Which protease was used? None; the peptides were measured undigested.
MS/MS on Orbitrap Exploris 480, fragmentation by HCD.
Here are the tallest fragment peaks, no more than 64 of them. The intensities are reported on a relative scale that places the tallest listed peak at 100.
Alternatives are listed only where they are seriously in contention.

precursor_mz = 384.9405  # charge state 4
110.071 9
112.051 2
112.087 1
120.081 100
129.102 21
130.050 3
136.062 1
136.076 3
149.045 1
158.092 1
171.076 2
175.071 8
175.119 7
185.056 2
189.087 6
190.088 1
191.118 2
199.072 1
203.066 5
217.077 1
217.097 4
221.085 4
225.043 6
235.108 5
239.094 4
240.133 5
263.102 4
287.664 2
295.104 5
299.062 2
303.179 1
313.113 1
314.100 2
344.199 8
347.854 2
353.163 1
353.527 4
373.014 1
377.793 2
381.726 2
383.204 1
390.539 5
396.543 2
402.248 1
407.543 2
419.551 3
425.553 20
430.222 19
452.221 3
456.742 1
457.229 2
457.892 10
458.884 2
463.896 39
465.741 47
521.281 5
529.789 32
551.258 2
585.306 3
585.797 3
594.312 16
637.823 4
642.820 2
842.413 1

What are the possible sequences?
* FDSEKAGDREVQR (confidence 99%)

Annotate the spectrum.
112.09 is imm(R-NH3) | 120.08 is imm(F) | 158.09 is y1-NH3 | 175.07 is int(DS-CO) | 175.12 is y1 | 185.06 is int(DS-H2O) | 203.07 is int(DS) | 235.11 is a2 | 263.10 is b2 | 303.18 is y2 | 344.20 is y5++ | 353.53 is y9+++ | 396.54 is y10+++ | 402.25 is y3 | 425.55 is y11+++ | 430.22 is y7++ | 457.23 is y8-NH3++ | 463.90 is y12+++ | 465.74 is y8++ | 521.28 is y9-NH3++ | 529.79 is y9++ | 585.31 is y10-H2O++ | 585.80 is y10-NH3++ | 594.31 is y10++ | 637.82 is y11++ | 842.41 is y7-NH3